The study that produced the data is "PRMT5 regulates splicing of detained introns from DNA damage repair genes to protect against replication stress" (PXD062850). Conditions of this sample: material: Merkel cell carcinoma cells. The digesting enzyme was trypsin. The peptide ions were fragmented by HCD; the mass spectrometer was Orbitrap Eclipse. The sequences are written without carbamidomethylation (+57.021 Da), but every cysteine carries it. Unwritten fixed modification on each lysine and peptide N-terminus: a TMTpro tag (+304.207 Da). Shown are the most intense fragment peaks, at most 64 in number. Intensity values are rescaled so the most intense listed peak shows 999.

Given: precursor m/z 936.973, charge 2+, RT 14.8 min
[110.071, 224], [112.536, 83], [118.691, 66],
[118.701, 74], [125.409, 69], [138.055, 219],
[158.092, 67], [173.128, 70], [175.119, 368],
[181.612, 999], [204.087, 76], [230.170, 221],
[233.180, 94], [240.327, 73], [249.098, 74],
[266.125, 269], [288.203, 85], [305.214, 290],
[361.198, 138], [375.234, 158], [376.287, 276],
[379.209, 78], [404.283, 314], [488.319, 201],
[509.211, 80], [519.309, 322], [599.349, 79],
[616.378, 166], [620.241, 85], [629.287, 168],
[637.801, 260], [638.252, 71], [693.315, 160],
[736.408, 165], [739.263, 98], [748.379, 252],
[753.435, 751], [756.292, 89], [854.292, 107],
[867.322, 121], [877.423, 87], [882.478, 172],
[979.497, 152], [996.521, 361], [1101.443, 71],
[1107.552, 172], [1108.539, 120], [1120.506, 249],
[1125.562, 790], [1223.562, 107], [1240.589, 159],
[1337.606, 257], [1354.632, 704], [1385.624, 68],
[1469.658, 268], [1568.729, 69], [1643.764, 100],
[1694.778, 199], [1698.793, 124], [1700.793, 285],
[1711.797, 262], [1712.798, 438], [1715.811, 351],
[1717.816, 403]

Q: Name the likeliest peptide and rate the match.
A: VDNDENEHQLSLR
Confidence in the match: almost certain
Not ruled out: nothing close

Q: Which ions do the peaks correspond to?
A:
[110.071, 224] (Imm-H), [112.536, 83] (unassigned), [118.691, 66] (unassigned),
[118.701, 74] (unassigned), [125.409, 69] (unassigned), [138.055, 219] (unassigned),
[158.092, 67] (y1-NH3), [173.128, 70] (unassigned), [175.119, 368] (y1),
[181.612, 999] (unassigned), [204.087, 76] (unassigned), [230.170, 221] (unassigned),
[233.180, 94] (unassigned), [240.327, 73] (unassigned), [249.098, 74] (unassigned),
[266.125, 269] (internal HQ), [288.203, 85] (y2), [305.214, 290] (cleaved tag),
[361.198, 138] (unassigned), [375.234, 158] (y3), [376.287, 276] (a1),
[379.209, 78] (internal HQL), [404.283, 314] (b1), [488.319, 201] (y4),
[509.211, 80] (internal NEHQ), [519.309, 322] (b2), [599.349, 79] (y5-NH3),
[616.378, 166] (y5), [620.241, 85] (unassigned), [629.287, 168] (b8^2),
[637.801, 260] (unassigned), [638.252, 71] (unassigned), [693.315, 160] (b9^2),
[736.408, 165] (y6-NH3), [739.263, 98] (unassigned), [748.379, 252] (b4),
[753.435, 751] (y6), [756.292, 89] (unassigned), [854.292, 107] (unassigned),
[867.322, 121] (unassigned), [877.423, 87] (b5), [882.478, 172] (y7),
[979.497, 152] (y8-NH3), [996.521, 361] (y8), [1101.443, 71] (unassigned),
[1107.552, 172] (y9-H2O), [1108.539, 120] (y9-NH3), [1120.506, 249] (b7),
[1125.562, 790] (y9), [1223.562, 107] (y10-NH3), [1240.589, 159] (y10),
[1337.606, 257] (y11-NH3), [1354.632, 704] (y11), [1385.624, 68] (b9),
[1469.658, 268] (y12), [1568.729, 69] (unassigned), [1643.764, 100] (unassigned),
[1694.778, 199] (unassigned), [1698.793, 124] (unassigned), [1700.793, 285] (unassigned),
[1711.797, 262] (unassigned), [1712.798, 438] (unassigned), [1715.811, 351] (unassigned),
[1717.816, 403] (unassigned)

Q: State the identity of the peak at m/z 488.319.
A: The peak at m/z 488.319 comes from y4, that is, the last 4 residues (LSLR), charge 1+.

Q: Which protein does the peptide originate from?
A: Nucleophosmin (NPM1, P06748), residues 33 to 45.

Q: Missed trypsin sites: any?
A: Missed cleavages: none.